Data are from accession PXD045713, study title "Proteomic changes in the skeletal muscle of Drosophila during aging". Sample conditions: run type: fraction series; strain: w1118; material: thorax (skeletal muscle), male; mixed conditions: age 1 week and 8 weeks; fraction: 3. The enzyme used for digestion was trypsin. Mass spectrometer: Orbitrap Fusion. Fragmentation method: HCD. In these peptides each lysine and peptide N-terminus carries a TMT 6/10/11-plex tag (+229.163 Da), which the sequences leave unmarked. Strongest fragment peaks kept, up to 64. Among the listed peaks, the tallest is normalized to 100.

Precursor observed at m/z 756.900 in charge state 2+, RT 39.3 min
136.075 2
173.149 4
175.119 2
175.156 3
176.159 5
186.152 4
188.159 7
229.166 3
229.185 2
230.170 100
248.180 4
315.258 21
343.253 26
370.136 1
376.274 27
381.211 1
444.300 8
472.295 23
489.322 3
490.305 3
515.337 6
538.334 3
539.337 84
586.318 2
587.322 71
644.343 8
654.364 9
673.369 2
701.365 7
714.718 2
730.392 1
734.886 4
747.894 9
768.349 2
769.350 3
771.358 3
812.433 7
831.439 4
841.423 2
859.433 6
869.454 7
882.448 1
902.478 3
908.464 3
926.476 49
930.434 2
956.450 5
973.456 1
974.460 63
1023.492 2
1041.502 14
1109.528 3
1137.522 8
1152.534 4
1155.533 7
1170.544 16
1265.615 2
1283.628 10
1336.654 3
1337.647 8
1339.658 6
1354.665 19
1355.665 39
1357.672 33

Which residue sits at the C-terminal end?
Lysine, symbol K.

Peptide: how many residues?
10 residues.

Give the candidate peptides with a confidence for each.
LEDGGGTDYK
Match confidence: high, 99%
Alternatives: none in contention

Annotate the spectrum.
- 136.075: Y immonium
- 230.170: whole tag
- 315.258: a1+
- 343.253: b1+
- 376.274: y1+
- 444.300: a2+
- 472.295: b2+
- 539.337: y2+
- 587.322: b3+
- 644.343: b4+
- 654.364: y3+
- 673.369: a5+
- 701.365: b5+
- 747.894: precursor-H2O++
- 812.433: y5+
- 831.439: a7+
- 841.423: b7-H2O+
- 859.433: b7+
- 869.454: y6+
- 908.464: y7-H2O+
- 926.476: y7+
- 956.450: b8-H2O+
- 974.460: b8+
- 1023.492: y8-H2O+
- 1041.502: y8+
- 1109.528: a9+
- 1137.522: b9+
- 1152.534: y9-H2O+
- 1170.544: y9+